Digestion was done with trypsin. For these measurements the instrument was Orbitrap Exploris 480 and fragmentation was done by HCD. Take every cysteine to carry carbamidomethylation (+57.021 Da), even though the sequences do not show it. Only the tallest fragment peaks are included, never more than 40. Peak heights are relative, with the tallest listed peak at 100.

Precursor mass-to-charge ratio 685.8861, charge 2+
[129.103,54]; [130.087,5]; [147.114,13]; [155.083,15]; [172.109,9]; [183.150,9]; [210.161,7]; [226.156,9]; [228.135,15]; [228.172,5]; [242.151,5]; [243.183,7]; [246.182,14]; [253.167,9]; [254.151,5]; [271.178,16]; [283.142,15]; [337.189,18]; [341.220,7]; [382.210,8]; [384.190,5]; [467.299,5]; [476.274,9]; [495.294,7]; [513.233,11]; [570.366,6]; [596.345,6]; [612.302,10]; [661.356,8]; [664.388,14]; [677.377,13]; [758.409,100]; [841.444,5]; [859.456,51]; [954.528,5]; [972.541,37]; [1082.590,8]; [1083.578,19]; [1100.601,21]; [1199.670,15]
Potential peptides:
1) (carb)-KVQLTPGQTEVK (strong)
Calculated monoisotopic mass: 1369.7565 Da; Precursor mass error: +0.8 ppm; Share of listed intensity explained: 89%; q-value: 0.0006; Residues whose order the peaks leave open: G7-Q8, T9-E10
Marked peaks: 758.409 y7; 129.103 y1-H2O; 859.456 y8; 972.541 y9; 1100.601 y10; 1083.578 y10-NH3; 271.178 b2; 1199.670 y11; 155.083 internal-PG; 228.135 internal-VQ; 283.142 internal-PGQ; 246.182 y2; 147.114 y1; 677.377 precursor-NH3 2+; 513.233 internal-PGQTE; 612.302 internal-PGQTEV; 253.167 b2-H2O; 476.274 y4; 172.109 b1; 382.210 b3-NH3; 1082.590 y10-H2O; 661.356 y6; 341.220 internal-VQL; 243.183 a2; 495.294 b4-NH3; 596.345 b5-NH3; 130.087 y1-NH3; 254.151 b2-NH3; 228.172 y2-H2O; 384.190 internal-TPGQ; 841.444 y8-H2O; 954.528 y9-H2O; 242.151 internal-QL